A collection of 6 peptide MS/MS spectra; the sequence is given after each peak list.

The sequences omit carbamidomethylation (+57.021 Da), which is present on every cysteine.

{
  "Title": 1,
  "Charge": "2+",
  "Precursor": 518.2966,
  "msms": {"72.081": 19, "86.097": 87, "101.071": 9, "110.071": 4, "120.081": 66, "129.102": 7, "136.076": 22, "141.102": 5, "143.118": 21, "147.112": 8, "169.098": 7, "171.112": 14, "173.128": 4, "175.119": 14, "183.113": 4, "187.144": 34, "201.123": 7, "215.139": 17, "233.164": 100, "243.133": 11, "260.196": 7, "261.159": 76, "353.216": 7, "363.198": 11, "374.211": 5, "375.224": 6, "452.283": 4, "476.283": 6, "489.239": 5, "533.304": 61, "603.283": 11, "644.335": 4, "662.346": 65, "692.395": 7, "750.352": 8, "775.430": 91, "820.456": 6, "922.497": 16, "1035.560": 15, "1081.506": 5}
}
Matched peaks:
| m/z | ion |
|---|---|
| 233.164 | a2 |
| 775.430 | y7 |
| 86.097 | immonium L/I |
| 261.159 | b2 |
| 120.081 | immonium F |
| 662.346 | y6 |
| 533.304 | y5 |
| 187.144 | int IT-CO |
| 143.118 | int GI-CO |
| 215.139 | int IT |
| 922.497 | y8 |
| 175.119 | y1 |
| 171.112 | int GI |
| 363.198 | y3 |
| 243.133 | int LE |
| 476.283 | y4 |
| 644.335 | y6-H2O |
Sequences that fit:
1. LFLEGITSR - confident
Modified residues: none
Mass error: +2.5 ppm
Intensity explained: 79%
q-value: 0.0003
Residues whose order the peaks leave open: T7-S8

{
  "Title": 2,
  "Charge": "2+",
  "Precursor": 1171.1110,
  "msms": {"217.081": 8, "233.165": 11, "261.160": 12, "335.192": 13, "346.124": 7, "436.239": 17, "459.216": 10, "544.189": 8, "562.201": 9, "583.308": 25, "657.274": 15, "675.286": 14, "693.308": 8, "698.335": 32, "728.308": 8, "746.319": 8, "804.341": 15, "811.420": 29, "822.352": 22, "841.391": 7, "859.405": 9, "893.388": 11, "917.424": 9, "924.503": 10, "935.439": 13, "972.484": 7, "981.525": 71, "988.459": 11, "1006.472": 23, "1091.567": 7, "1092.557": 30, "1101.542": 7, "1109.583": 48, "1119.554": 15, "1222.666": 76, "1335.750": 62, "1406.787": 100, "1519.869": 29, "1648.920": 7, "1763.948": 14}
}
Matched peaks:
| m/z | ion |
|---|---|
| 1406.787 | y13 |
| 1222.666 | y11 |
| 981.525 | y9 |
| 1335.750 | y12 |
| 1109.583 | y10 |
| 698.335 | y6 |
| 1092.557 | y10-NH3 |
| 1519.869 | y14 |
| 811.420 | y7 |
| 583.308 | y5 |
| 1006.472 | b9 |
| 822.352 | b7 |
| 436.239 | y4 |
| 804.341 | b7-H2O |
| 1119.554 | b10 |
| 1763.948 | y16 |
| 335.192 | y3 |
| 935.439 | b8 |
| 261.160 | b2 |
| 233.165 | a2 |
| 988.459 | b9-H2O |
| 924.503 | y8 |
| 917.424 | b8-H2O |
| 217.081 | int SE |
| 693.308 | b6 |
| 1091.567 | y10-H2O |
| 1648.920 | y15 |
| 346.124 | int ETD |
| 1101.542 | b10-H2O |
Sequences that fit:
1. LFSETDEIALLQGIIDFTSTK - confident
Modified residues: none
Mass error: -1.1 ppm
Intensity explained: 87%
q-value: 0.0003
Residues whose order the peaks leave open: L1-F2, S3-T5, S19-K21

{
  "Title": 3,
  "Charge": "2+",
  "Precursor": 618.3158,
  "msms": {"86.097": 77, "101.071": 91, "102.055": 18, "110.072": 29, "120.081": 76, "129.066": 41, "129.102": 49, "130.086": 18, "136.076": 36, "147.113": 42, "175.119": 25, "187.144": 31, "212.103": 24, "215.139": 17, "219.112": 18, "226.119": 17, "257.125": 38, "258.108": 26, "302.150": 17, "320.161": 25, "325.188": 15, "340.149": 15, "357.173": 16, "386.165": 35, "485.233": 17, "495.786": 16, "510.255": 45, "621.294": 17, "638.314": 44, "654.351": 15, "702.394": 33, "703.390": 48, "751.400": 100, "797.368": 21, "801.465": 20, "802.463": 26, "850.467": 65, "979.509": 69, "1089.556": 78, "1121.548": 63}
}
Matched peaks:
| m/z | ion |
|---|---|
| 751.400 | y6 |
| 101.071 | a2 |
| 1089.556 | y9-H2O |
| 86.097 | immonium L/I |
| 120.081 | immonium F |
| 979.509 | y8 |
| 850.467 | y7 |
| 129.102 | y1-H2O |
| 510.255 | y4 |
| 638.314 | y5 |
| 147.113 | y1 |
| 129.066 | b2 |
| 257.125 | b3 |
| 386.165 | b4 |
| 258.108 | int QE |
| 130.086 | y1-NH3 |
| 102.055 | immonium E |
| 485.233 | b5 |
Sequences that fit:
1. GAQEVIQSFEK - confident
Modified residues: none
Mass error: -1.9 ppm
Intensity explained: 63%
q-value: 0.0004
Residues whose order the peaks leave open: G1-A2, S8-E10

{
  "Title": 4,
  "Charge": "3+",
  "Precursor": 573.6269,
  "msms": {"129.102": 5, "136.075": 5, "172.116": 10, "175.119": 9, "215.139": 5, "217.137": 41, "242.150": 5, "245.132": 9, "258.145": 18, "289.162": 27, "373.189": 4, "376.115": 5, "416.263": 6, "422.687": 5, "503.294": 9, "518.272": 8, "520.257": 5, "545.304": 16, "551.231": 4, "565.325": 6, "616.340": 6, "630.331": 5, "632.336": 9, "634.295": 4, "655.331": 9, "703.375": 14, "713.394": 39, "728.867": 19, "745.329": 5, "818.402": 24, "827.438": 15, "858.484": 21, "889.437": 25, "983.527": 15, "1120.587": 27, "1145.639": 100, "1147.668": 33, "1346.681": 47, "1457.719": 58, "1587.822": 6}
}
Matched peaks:
| m/z | ion |
|---|---|
| 1457.719 | y13-NH3 |
| 1346.681 | y12 |
| 217.137 | a2 |
| 713.394 | y6 |
| 1120.587 | y10 |
| 728.867 | y13-H2O++ |
| 545.304 | y4 |
| 983.527 | y9 |
| 827.438 | y7 |
| 175.119 | y1 |
| 245.132 | b2 |
| 616.340 | y5 |
| 1587.822 | y14 |
| 416.263 | y3 |
| 242.150 | int LQ |
| 634.295 | int PEHGVN |
| 373.189 | b3 |
Sequences that fit:
1. MLQPEHGVNPAEIQR - confident
Modified residues: none
Mass error: +1.1 ppm
Intensity explained: 48%
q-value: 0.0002
Residues whose order the peaks leave open: P4-E5, G7-V8, I13-Q14

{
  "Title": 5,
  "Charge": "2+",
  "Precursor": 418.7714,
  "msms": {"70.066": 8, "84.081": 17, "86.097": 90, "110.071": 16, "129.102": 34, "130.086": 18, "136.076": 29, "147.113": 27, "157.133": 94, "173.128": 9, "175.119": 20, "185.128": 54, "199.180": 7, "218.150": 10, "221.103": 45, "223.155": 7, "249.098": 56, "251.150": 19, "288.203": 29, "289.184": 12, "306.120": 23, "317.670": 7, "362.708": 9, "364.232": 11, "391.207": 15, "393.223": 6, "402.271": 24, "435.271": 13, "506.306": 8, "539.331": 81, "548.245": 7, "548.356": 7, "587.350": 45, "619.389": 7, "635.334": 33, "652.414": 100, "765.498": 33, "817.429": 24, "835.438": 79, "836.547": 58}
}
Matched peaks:
| m/z | ion |
|---|---|
| 652.414 | y6 |
| 157.133 | a2 |
| 86.097 | immonium L/I |
| 539.331 | y5 |
| 185.128 | b2 |
| 129.102 | y1-H2O |
| 765.498 | y7 |
| 147.113 | y1 |
| 402.271 | y4 |
| 251.150 | int IH |
| 130.086 | y1-NH3 |
| 84.081 | immonium K-NH3 |
| 110.071 | immonium H |
| 435.271 | b4 |
| 289.184 | y3 |
| 364.232 | int LIH |
| 218.150 | y2 |
| 619.389 | b6 |
| 223.155 | int IH-CO |
| 548.356 | b5 |
| 393.223 | int HLAA |
Sequences that fit:
1. ALIHLAAK - confident
Modified residues: none
Mass error: +0.3 ppm
Intensity explained: 57%
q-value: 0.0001
Residues whose order the peaks leave open: none

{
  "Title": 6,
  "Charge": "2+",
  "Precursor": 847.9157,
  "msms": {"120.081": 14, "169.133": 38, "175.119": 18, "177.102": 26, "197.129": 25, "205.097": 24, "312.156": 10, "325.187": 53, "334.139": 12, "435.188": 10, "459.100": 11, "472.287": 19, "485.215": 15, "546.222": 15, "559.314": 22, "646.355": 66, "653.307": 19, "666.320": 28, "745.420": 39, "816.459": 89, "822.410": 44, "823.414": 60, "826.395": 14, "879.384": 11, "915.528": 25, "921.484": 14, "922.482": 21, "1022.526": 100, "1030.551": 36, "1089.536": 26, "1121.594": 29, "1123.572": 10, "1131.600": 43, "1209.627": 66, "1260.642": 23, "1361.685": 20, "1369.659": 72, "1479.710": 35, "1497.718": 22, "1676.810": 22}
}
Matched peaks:
| m/z | ion |
|---|---|
| 816.459 | y8 |
| 646.355 | y6 |
| 1131.600 | y11 |
| 745.420 | y7 |
| 169.133 | int PV-CO |
| 1030.551 | y10 |
| 177.102 | a2 |
| 197.129 | int PV |
| 915.528 | y9 |
| 205.097 | b2 |
| 1260.642 | y12 |
| 559.314 | y5 |
| 1361.685 | y13 |
| 472.287 | y4 |
| 175.119 | y1 |
| 546.222 | b5-H2O |
| 120.081 | immonium F |
| 334.139 | b3 |
| 879.384 | b8 |
| 435.188 | b4 |
Sequences that fit:
1. GFETETDVAVSSPVTR - confident
Modified residues: none
Mass error: +0.6 ppm
Intensity explained: 46%
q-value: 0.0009
Residues whose order the peaks leave open: G1-F2, P13-T15

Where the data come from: Species: Arabidopsis thaliana. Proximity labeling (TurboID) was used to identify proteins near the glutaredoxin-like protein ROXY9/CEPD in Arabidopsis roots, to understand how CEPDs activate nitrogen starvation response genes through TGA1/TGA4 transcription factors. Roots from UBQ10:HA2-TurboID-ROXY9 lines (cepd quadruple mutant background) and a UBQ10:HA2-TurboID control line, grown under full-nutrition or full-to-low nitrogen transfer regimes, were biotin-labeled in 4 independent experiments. The protease here was trypsin. MS/MS acquired on Q Exactive HF. Note that fragments of known charge are reported as if singly charged.